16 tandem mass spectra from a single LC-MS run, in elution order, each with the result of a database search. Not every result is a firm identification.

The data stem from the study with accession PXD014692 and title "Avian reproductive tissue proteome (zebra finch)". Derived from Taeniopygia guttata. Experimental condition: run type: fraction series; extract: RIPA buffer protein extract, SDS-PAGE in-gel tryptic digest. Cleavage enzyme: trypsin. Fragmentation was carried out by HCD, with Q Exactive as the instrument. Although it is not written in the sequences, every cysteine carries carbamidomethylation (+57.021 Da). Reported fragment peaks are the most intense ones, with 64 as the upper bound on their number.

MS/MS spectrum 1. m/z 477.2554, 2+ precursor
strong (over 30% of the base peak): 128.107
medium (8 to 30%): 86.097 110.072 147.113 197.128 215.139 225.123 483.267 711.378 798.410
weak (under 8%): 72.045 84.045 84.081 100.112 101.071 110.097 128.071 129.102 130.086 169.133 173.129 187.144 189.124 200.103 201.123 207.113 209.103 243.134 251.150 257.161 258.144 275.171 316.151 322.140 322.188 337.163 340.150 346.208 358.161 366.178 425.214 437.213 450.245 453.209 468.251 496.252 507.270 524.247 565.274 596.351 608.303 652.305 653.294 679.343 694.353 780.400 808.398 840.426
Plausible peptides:
1. [Acetyl]-LSDLHAQK - 0.85
2. something unlisted - 0.15
Backbone bonds with an ion: 7 of 7
Fragment annotation: 84.05 -> imm(Q-NH3), 84.08 -> imm(K-NH3), 86.10 -> imm(L/I), 101.07 -> imm(Q), 110.07 -> imm(H), 128.11 -> a1, 129.10 -> y1-H2O, 130.09 -> y1-NH3, 147.11 -> y1, 200.10 -> int. AQ, 209.10 -> int. HA, 215.14 -> a2, 225.12 -> b2-H2O, 243.13 -> b2, 251.15 -> int. LH, 257.16 -> y2-H2O, 258.14 -> y2-NH3, 275.17 -> y2, 316.15 -> int. SDL, 322.19 -> int. LHA, 337.16 -> int. HAQ, 340.15 -> b3-H2O, 346.21 -> y3, 358.16 -> b3, 366.18 -> int. DLH, 437.21 -> int. DLHA, 450.25 -> int. LHAQ, 453.21 -> int. SDLH, 468.25 -> precursor-H2O²⁺, 483.27 -> y4, 596.35 -> y5, 608.30 -> b5, 679.34 -> b6, 694.35 -> y6-NH3, 711.38 -> y6, 780.40 -> y7-H2O, 798.41 -> y7

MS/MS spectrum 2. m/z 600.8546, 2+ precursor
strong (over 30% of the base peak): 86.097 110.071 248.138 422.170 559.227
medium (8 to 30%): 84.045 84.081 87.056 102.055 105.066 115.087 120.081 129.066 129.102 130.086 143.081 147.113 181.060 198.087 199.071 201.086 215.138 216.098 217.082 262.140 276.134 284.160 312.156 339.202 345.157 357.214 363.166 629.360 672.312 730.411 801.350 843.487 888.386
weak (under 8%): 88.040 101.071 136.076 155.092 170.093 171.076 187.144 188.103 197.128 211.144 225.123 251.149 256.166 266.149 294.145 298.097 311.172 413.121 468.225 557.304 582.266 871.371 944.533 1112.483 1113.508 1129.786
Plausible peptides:
1. AALTLTPSAVQK selected as M+1 - 0.99
Backbone bonds with an ion: 6 of 11
Fragment annotation: 84.05 -> imm(Q-NH3), 84.08 -> imm(K-NH3), 86.10 -> imm(L/I), 101.07 -> imm(Q), 115.09 -> a2, 129.10 -> y1-H2O, 130.09 -> y1-NH3, 143.08 -> b2, 147.11 -> y1, 256.17 -> b3, 339.20 -> b4-H2O, 357.21 -> b4, 629.36 -> y6, 730.41 -> y7, 843.49 -> y8, 944.53 -> y9

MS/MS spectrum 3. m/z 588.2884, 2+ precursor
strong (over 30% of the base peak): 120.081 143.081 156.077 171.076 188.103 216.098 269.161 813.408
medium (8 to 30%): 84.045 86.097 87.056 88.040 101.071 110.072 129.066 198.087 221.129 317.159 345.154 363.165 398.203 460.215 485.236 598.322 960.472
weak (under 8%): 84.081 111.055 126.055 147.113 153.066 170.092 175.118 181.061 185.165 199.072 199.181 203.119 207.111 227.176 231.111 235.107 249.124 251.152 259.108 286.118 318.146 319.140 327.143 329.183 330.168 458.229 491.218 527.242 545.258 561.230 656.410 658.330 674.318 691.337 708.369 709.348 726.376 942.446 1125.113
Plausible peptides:
1. NTFSQLSELH - 0.99
Backbone bonds with an ion: 8 of 9
Specificity: one end was not made by the enzyme
Fragment annotation: 84.05 -> imm(E-H2O), 86.10 -> imm(L/I), 87.06 -> a1, 101.07 -> imm(Q), 110.07 -> imm(H), 120.08 -> imm(F), 156.08 -> y1, 188.10 -> a2, 198.09 -> b2-H2O, 199.07 -> b2-NH3, 207.11 -> int. FS-CO, 216.10 -> b2, 221.13 -> int. TF-CO, 231.11 -> int. TF-H2O, 235.11 -> int. FS, 249.12 -> int. TF, 251.15 -> y2-H2O, 269.16 -> y2, 329.18 -> int. SQL, 330.17 -> int. LSE, 345.15 -> b3-H2O, 363.17 -> b3, 398.20 -> y3, 485.24 -> y4, 561.23 -> b5-NH3, 598.32 -> y5, 674.32 -> b6-NH3, 691.34 -> b6, 708.37 -> y6-H2O, 709.35 -> y6-NH3, 726.38 -> y6, 813.41 -> y7, 960.47 -> y8

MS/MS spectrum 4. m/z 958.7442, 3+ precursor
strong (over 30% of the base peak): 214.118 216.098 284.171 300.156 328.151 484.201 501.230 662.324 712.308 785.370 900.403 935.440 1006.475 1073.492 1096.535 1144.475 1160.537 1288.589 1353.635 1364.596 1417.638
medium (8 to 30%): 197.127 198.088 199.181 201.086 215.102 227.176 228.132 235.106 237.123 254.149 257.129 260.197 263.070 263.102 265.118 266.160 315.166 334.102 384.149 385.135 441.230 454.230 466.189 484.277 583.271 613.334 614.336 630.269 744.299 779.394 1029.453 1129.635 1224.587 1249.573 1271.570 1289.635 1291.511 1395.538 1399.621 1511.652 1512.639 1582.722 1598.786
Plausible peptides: no peptide assigned

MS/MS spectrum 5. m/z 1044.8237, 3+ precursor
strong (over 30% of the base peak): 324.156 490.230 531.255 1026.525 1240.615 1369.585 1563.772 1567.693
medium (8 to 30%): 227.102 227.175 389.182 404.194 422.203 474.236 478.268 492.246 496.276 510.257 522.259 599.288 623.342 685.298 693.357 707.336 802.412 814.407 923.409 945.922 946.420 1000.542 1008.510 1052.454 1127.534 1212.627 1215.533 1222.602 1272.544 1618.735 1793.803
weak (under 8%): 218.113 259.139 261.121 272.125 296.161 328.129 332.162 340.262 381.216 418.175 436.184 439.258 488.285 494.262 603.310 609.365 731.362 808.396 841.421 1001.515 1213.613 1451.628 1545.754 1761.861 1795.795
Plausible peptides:
1. EAAESLGRPSELPPEPTPGYEDDEEFLR selected as M+2 - 0.90
Backbone bonds with an ion: 13 of 27
Fragment annotation: 272.13 -> b3, 296.16 -> int. PTP, 324.16 -> int. PPE, 522.26 -> int. PPEPT, 685.30 -> y11²⁺, 693.36 -> y5, 808.40 -> y6, 814.41 -> b8, 923.41 -> y7, 945.92 -> y16²⁺, 946.42 -> y16²⁺ isotope, 1052.45 -> y8, 1127.53 -> b11, 1212.63 -> a12, 1215.53 -> y9, 1222.60 -> b12-H2O, 1240.62 -> b12, 1272.54 -> y10, 1369.59 -> y11, 1545.75 -> b15-H2O, 1563.77 -> b15, 1567.69 -> y13, 1761.86 -> b17, 1793.80 -> y15

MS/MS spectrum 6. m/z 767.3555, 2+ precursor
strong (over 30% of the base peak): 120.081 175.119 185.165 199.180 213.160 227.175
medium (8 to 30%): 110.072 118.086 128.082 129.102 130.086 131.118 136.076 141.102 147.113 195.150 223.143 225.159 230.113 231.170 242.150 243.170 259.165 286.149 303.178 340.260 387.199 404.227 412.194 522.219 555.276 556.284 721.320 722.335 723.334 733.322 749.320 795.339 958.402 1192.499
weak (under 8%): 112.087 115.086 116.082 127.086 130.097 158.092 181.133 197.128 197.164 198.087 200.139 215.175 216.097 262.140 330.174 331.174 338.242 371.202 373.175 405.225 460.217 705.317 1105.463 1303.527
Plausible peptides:
1. VLQSFYCLMEDK selected as M+1 - 0.60
2. VLQ[Deamidated]SFYCLMEDK - 0.35
Fragment annotation (best match): 120.08 -> imm(F), 129.10 -> y1-H2O, 130.09 -> y1-NH3, 136.08 -> imm(Y), 147.11 -> y1, 185.17 -> a2, 195.15 -> b2-H2O, 213.16 -> b2, 262.14 -> y2, 373.18 -> y3-H2O, 522.22 -> y4, 795.34 -> y6, 958.40 -> y7, 1105.46 -> y8, 1192.50 -> y9, 1303.53 -> y10-NH3

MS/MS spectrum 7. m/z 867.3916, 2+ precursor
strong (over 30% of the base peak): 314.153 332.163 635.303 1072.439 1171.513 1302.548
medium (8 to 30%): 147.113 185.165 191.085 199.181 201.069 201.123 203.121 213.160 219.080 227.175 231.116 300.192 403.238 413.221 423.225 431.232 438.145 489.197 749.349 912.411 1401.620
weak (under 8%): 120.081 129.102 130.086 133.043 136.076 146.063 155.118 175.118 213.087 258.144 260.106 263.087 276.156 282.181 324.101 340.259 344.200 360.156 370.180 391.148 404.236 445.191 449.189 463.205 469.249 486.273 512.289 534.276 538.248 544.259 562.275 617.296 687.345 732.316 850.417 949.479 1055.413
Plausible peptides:
1. MSLVMVCYNPDFEK selected as M+1 - 0.99
Backbone bonds with an ion: 12 of 13
Fragment annotation: 120.08 -> imm(F), 129.10 -> y1-H2O, 130.09 -> y1-NH3, 133.04 -> imm(C(cam)), 136.08 -> imm(Y), 147.11 -> y1, 185.17 -> int. LV-CO, 191.09 -> a2, 201.07 -> b2-H2O, 201.12 -> int. SL, 203.12 -> int. VM-CO, 213.09 -> int. PD, 213.16 -> int. LV, 219.08 -> b2, 231.12 -> int. VM, 258.14 -> y2-H2O, 260.11 -> int. VC, 276.16 -> y2, 282.18 -> int. SLV-H2O, 300.19 -> int. SLV, 314.15 -> b3-H2O, 324.10 -> int. CY, 332.16 -> b3, 344.20 -> int. LVM, 360.16 -> int. PDF, 391.15 -> int. MVC, 403.24 -> a4, 413.22 -> b4-H2O, 423.23 -> y3, 431.23 -> b4, 438.15 -> int. CYN, 489.20 -> int. PDFE, 534.28 -> a5, 538.25 -> y4, 544.26 -> b5-H2O, 562.28 -> b5, 617.30 -> y5-H2O, 635.30 -> y5, 732.32 -> y6-NH3, 749.35 -> y6, 912.41 -> y7, 1055.41 -> y8-NH3, 1072.44 -> y8, 1171.51 -> y9, 1302.55 -> y10, 1401.62 -> y11

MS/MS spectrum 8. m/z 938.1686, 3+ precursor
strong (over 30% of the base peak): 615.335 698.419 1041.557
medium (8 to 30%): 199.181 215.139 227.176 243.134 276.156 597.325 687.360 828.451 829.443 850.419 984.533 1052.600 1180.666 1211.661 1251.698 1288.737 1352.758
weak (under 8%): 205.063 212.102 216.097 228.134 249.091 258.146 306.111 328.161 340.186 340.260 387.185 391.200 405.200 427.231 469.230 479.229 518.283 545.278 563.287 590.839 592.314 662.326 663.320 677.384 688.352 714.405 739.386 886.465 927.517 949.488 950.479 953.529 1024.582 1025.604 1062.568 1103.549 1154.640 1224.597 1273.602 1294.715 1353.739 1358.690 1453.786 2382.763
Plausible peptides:
1. IEVSLRPGTVQATTM[Oxidation]GIGGVNVPLEEK selected as M+1 - 0.99
Backbone bonds with an ion: 19 of 26
Fragment annotation: 205.06 -> int. M[Oxidation]G, 215.14 -> a2, 228.13 -> int. VQ, 243.13 -> b2, 249.09 -> int. TM[Oxidation], 258.15 -> y2-H2O, 276.16 -> y2, 306.11 -> int. TM[Oxidation]G, 328.16 -> int. GGVN, 340.19 -> int. PLE, 387.19 -> y3-H2O, 405.20 -> y3, 469.23 -> int. PLEE, 518.28 -> y4, 590.84 -> b11²⁺, 597.33 -> y5-H2O, 615.34 -> y5, 698.42 -> b6, 714.41 -> y6, 828.45 -> y7, 829.44 -> b16²⁺, 927.52 -> y8, 953.53 -> b9, 984.53 -> y9, 1041.56 -> y10, 1052.60 -> b10, 1154.64 -> y11, 1180.67 -> b11, 1211.66 -> y12, 1251.70 -> b12, 1352.76 -> b13, 1358.69 -> y13, 1453.79 -> b14

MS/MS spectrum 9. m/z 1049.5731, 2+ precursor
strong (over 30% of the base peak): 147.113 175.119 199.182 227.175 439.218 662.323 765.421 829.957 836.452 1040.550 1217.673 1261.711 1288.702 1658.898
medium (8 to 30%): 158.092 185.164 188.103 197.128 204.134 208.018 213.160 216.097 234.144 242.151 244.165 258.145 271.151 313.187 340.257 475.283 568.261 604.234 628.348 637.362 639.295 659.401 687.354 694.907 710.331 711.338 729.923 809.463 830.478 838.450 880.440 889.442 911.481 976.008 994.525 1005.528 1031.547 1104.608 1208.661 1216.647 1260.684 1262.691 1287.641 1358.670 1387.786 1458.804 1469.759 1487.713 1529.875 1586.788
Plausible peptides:
1. RN[Deamidated]PFLHAPAVLGLAAEYEK selected as M+1 - 0.90
Backbone bonds with an ion: 10 of 18
Fragment annotation: 147.11 -> y1, 242.15 -> int. GLA, 258.15 -> y2-H2O, 313.19 -> int. GLAA, 439.22 -> y3, 568.26 -> y4, 639.30 -> y5, 710.33 -> y6, 711.34 -> y6 isotope, 729.92 -> b14²⁺, 765.42 -> b15²⁺, 829.96 -> b16²⁺, 880.44 -> y8, 911.48 -> b17²⁺, 976.01 -> b18²⁺, 1005.53 -> b9, 1040.55 -> precursor-NH3²⁺, 1104.61 -> b10, 1217.67 -> b11, 1260.68 -> y12, 1387.79 -> b13, 1458.80 -> b14, 1529.88 -> b15, 1658.90 -> b16

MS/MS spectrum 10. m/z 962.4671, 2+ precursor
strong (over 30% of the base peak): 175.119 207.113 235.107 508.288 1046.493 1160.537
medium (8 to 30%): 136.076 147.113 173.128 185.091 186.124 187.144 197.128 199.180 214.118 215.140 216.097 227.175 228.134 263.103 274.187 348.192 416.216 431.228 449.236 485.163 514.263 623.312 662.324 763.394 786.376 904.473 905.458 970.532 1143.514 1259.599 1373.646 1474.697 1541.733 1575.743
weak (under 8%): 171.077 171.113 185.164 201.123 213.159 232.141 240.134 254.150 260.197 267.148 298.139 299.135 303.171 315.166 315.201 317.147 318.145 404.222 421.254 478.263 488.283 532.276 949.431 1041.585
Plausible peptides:
1. SFITTNVNPYYDSFVR selected as M+1 - 0.99
Backbone bonds with an ion: 14 of 15
Fragment annotation: 136.08 -> imm(Y), 175.12 -> y1, 186.12 -> int. NV-CO, 187.14 -> int. IT-CO, 197.13 -> int. IT-H2O, 207.11 -> a2, 214.12 -> int. NV, 215.14 -> int. IT, 216.10 -> int. TN, 235.11 -> b2, 274.19 -> y2, 299.14 -> int. TTN-H2O, 315.17 -> int. TNV, 317.15 -> int. TTN, 348.19 -> b3, 416.22 -> int. TTNV, 421.25 -> y3, 431.23 -> b4-H2O, 449.24 -> b4, 508.29 -> y4, 532.28 -> b5-H2O, 623.31 -> y5, 763.39 -> b7, 786.38 -> y6, 949.43 -> y7, 1046.49 -> y8, 1143.51 -> y9-NH3, 1160.54 -> y9, 1259.60 -> y10, 1373.65 -> y11, 1474.70 -> y12, 1575.74 -> y13

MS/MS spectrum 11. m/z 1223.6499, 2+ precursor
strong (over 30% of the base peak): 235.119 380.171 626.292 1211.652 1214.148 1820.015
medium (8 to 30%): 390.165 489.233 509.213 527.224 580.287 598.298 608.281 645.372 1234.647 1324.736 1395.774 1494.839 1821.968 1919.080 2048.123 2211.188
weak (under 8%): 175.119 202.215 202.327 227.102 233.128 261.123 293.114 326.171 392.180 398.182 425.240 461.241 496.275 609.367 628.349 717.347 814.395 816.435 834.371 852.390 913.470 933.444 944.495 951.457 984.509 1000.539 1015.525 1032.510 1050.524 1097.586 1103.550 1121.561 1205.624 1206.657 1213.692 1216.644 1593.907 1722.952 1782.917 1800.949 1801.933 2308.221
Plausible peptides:
1. HPYEVPEVVALPVAQGNPPYLR selected as M+1 - 0.99
Backbone bonds with an ion: 16 of 21
Fragment annotation: 175.12 -> y1, 227.10 -> int. PE, 233.13 -> int. PY-CO, 235.12 -> b2, 261.12 -> int. PY, 293.11 -> int. YE, 326.17 -> int. EVP, 380.17 -> b3-H2O, 390.17 -> int. PYE, 392.18 -> int. YEV, 398.18 -> b3, 425.24 -> int. VPEV, 489.23 -> int. PYEV, 496.28 -> int. PEVVA, 509.21 -> b4-H2O, 527.22 -> b4, 598.30 -> a5, 608.28 -> b5-H2O, 626.29 -> b5, 628.35 -> y5-NH3, 645.37 -> y5, 816.44 -> y7, 834.37 -> b7-H2O, 852.39 -> b7, 933.44 -> b8-H2O, 944.50 -> y8, 951.46 -> b8, 1015.53 -> y9, 1032.51 -> b9-H2O, 1050.52 -> b9, 1103.55 -> b10-H2O, 1121.56 -> b10, 1206.66 -> a11, 1211.65 -> y11, 1214.15 -> precursor-H2O²⁺, 1216.64 -> b11-H2O, 1234.65 -> b11, 1324.74 -> y12, 1395.77 -> y13, 1494.84 -> y14, 1593.91 -> y15, 1722.95 -> y16, 1782.92 -> b17-H2O, 1820.02 -> y17, 1919.08 -> y18, 2048.12 -> y19, 2211.19 -> y20, 2308.22 -> y21

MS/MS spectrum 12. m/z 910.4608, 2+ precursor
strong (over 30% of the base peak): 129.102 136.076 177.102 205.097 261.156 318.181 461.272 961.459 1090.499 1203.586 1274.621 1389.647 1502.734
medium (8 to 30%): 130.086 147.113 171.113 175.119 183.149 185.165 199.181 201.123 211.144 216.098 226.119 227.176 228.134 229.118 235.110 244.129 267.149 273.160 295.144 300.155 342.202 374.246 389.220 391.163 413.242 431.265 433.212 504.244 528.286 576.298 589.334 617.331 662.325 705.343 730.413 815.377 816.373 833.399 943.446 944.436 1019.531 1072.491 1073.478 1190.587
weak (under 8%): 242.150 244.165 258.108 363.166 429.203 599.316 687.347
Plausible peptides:
1. GFILDALEQQEDSINK - 0.99
Backbone bonds with an ion: 13 of 15
Specificity: one end was not made by the enzyme
Fragment annotation: 129.10 -> y1-H2O, 130.09 -> y1-NH3, 147.11 -> y1, 177.10 -> a2, 199.18 -> int. IL-CO, 201.12 -> int. SI, 205.10 -> b2, 227.18 -> int. IL, 228.13 -> int. IN, 229.12 -> int. LD, 244.13 -> y2-NH3, 258.11 -> int. EQ, 261.16 -> y2, 300.16 -> int. LDA, 318.18 -> b3, 342.20 -> int. ILD, 374.25 -> int. FIL, 413.24 -> int. ILDA, 431.27 -> b4, 461.27 -> y4, 528.29 -> b5-H2O, 576.30 -> y5, 589.33 -> a6, 599.32 -> b6-H2O, 617.33 -> b6, 705.34 -> y6, 730.41 -> b7, 816.37 -> y7-NH3, 833.40 -> y7, 943.45 -> y8-H2O, 944.44 -> y8-NH3, 961.46 -> y8, 1072.49 -> y9-H2O, 1073.48 -> y9-NH3, 1090.50 -> y9, 1203.59 -> y10, 1274.62 -> y11, 1389.65 -> y12, 1502.73 -> y13

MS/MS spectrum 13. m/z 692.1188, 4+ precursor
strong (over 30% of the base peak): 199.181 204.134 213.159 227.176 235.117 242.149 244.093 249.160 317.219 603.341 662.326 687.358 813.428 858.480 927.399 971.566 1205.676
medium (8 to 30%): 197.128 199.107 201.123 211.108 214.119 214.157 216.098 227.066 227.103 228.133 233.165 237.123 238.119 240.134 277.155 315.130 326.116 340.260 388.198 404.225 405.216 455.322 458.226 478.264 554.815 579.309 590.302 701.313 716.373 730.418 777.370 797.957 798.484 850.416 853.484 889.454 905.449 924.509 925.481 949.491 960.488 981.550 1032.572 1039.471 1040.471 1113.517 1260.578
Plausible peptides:
1. DQAEKEPELQLYIPHLQNNTILR selected as M+3 - 0.98
Backbone bonds with an ion: 10 of 22
Fragment annotation: 216.10 -> a2, 227.07 -> b2-NH3, 244.09 -> b2, 315.13 -> b3, 405.22 -> int. QLY, 458.23 -> int. AEKE, 554.82 -> y9²⁺, 590.30 -> int. PHLQN, 603.34 -> y10²⁺, 701.31 -> b6, 730.42 -> y6, 797.96 -> y13²⁺, 858.48 -> y7, 927.40 -> b8, 971.57 -> y8, 1205.68 -> y10

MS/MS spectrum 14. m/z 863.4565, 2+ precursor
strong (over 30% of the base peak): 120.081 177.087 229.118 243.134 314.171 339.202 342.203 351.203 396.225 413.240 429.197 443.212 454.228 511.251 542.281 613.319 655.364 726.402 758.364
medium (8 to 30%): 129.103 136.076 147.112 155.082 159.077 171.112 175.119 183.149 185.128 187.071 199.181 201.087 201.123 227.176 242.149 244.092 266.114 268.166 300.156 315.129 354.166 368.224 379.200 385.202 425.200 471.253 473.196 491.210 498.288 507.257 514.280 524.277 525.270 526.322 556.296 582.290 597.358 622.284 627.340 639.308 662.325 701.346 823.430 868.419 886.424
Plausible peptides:
1. VEIEAIAIQGPLQDASA selected as M+1 - 0.99
Backbone bonds with an ion: 10 of 16
Fragment annotation: 159.08 -> y2-H2O, 177.09 -> y2, 201.12 -> a2, 229.12 -> b2, 268.17 -> int. GPL, 314.17 -> int. IEA, 315.13 -> int. QDA, 339.20 -> int. PLQ, 342.20 -> b3, 396.23 -> int. IQGP, 443.21 -> int. EIEA, 454.23 -> int. PLQD, 473.20 -> y5-H2O, 491.21 -> y5, 524.28 -> b5-H2O, 525.27 -> int. PLQDA, 542.28 -> b5, 655.36 -> b6, 701.35 -> y7, 726.40 -> b7, 758.36 -> y8, 868.42 -> y9-H2O, 886.42 -> y9

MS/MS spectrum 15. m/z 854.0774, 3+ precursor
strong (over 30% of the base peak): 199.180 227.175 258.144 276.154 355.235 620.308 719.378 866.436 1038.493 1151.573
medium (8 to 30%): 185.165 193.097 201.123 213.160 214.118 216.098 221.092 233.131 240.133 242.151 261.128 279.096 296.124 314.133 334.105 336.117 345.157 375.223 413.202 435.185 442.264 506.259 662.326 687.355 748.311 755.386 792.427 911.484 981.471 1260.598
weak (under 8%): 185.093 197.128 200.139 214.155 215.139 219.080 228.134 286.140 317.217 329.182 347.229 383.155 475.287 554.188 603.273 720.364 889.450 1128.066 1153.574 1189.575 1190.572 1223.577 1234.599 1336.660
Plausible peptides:
1. ILQSPSEVGYDAM[Oxidation]LGDFVNMVEK selected as M+2 - 0.99
Backbone bonds with an ion: 16 of 22
Fragment annotation: 185.09 -> int. SP, 193.10 -> int. GY-CO, 199.18 -> a2, 214.12 -> int. VN, 214.16 -> int. LQ-CO, 216.10 -> int. QS, 219.08 -> int. AM[Oxidation], 221.09 -> int. GY, 227.18 -> b2, 233.13 -> int. M[Oxidation]L-CO, 242.15 -> int. LQ, 258.14 -> y2-H2O, 261.13 -> int. M[Oxidation]L, 276.15 -> y2, 279.10 -> int. YD, 286.14 -> int. EVG, 296.12 -> int. PSE-H2O, 314.13 -> int. PSE, 329.18 -> int. LQS, 334.11 -> int. DAM[Oxidation], 336.12 -> int. GYD, 345.16 -> int. VNM, 355.24 -> b3, 375.22 -> y3, 413.20 -> int. PSEV, 435.19 -> int. VGYD, 442.26 -> b4, 506.26 -> y4, 603.27 -> y5-NH3, 620.31 -> y5, 719.38 -> y6, 755.39 -> b7, 866.44 -> y7, 911.48 -> b9, 981.47 -> y8, 1038.49 -> y9, 1151.57 -> y10, 1189.58 -> b11, 1190.57 -> b11 isotope, 1260.60 -> b12

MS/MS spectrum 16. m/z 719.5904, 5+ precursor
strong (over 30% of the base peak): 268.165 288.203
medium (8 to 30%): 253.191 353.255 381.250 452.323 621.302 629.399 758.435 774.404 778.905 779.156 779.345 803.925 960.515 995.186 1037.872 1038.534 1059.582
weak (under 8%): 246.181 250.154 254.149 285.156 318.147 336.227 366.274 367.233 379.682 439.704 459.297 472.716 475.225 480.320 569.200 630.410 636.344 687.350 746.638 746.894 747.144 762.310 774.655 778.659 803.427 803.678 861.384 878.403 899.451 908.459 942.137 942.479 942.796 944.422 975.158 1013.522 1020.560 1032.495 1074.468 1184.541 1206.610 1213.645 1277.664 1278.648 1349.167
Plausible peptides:
1. GPLLVQGLTLGGLRCSVIRDSLLVEGEHSMDLR selected as M+3 - 0.85
2. something unlisted - 0.15
Backbone bonds with an ion: 8 of 32
Fragment annotation: 250.15 -> b3-H2O, 268.17 -> b3, 285.16 -> int. VQG, 288.20 -> y2, 353.26 -> a4, 379.68 -> y6²⁺, 381.25 -> b4, 452.32 -> a5, 472.72 -> y8²⁺, 480.32 -> b5, 621.30 -> y5, 944.42 -> y8, 995.19 -> y27³⁺, 1037.87 -> y28³⁺